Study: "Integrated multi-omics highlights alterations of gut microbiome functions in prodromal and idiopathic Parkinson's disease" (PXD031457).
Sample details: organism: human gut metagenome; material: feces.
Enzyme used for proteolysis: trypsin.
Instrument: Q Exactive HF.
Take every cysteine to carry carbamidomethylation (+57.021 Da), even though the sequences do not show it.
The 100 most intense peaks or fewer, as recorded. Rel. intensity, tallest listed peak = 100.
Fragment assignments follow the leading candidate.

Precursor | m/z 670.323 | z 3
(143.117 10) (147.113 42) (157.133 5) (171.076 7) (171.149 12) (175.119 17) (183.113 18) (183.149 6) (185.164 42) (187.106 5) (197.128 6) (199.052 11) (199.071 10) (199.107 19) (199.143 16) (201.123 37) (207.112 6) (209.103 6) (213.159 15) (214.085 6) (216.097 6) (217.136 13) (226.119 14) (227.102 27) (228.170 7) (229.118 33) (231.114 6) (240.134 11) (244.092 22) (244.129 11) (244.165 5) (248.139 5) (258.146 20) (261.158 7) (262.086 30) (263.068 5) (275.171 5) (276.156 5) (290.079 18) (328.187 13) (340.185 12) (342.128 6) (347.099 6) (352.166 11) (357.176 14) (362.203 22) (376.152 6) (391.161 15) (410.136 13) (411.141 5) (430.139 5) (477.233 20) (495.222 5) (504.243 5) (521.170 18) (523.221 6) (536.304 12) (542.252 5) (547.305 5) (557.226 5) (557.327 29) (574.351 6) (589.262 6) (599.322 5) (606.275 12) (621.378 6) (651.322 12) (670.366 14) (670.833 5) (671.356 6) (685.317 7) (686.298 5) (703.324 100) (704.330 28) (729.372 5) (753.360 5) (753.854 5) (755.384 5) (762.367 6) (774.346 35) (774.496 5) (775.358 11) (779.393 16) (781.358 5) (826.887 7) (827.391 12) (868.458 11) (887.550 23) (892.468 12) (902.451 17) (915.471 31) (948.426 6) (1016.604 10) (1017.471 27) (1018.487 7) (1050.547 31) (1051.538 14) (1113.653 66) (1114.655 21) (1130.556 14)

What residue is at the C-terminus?
That is lysine (K).

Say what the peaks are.
y1 +K 147.113, y2 +Q 275.171, y3 +S 362.203, y4 +D 477.233, y5 +E 606.275, y6 +P 703.324, y6 2+ 352.166, y8 +KA 902.451, y9 +D 1017.471, y10 +I 1130.556, y13 2+ +M(ox)DL 753.360, y14 2+ +F 826.887, y16 2+ +DQ 948.426, b2 +LD 229.118, b3 +Q 357.176, b4 +F 504.243, y2-NH3 258.146, y6-H2O 685.317, y6-NH3 686.298, a2 201.123, internal PED 342.128, internal M(ox)DL 376.152, internal DQF 391.161, internal FM(ox)D 410.136, internal FM(ox)DL 523.221, internal PEDSQ 557.226, internal FM(ox)D isotope 411.141, y6 isotope 704.330, y13 2+ isotope 753.854, y14 2+ isotope 827.391, y9 isotope 1018.487

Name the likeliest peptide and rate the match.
{"LDQFM(ox)DLIDKAPEDSQK": "99%"}

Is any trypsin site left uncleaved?
1, located after K10.

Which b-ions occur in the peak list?
b2, b3 and b4.

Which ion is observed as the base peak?
m/z 703.324 is due to y6, that is, the last 6 residues (PEDSQK), charge 1+.